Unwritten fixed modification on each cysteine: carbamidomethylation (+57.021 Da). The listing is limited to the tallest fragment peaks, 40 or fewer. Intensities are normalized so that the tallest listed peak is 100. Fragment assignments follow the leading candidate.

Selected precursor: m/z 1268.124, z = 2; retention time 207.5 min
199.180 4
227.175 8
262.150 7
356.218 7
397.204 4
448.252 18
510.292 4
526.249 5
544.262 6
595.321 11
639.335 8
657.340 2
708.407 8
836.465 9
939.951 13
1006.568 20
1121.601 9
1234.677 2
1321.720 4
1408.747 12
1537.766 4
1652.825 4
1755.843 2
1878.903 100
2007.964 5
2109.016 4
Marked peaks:
199.180  a2
227.175  b2
262.150  y2
356.218  b3
448.252  y4
510.292  b5-H2O
595.321  y5
639.335  b6-H2O
657.340  b6
708.407  y6
836.465  y7
939.951  y17++
1006.568  y9
1121.601  y10
1234.677  y11
1321.720  y12
1408.747  y13
1537.766  y14
1652.825  y15
1878.903  y17
2007.964  y18
2109.016  y19
Best hit: IIEATEPEDESSLDGLQLFSVSR, 0.99
Mods: none
Order not fixed by the main ion series: P7-E8, G15-L16, S20-V21, S22-R23

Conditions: This one is from Pseudomonas putida KT2440. enzyme=trypsin. The mass spectrometer used for acquisition was LTQ Orbitrap XL.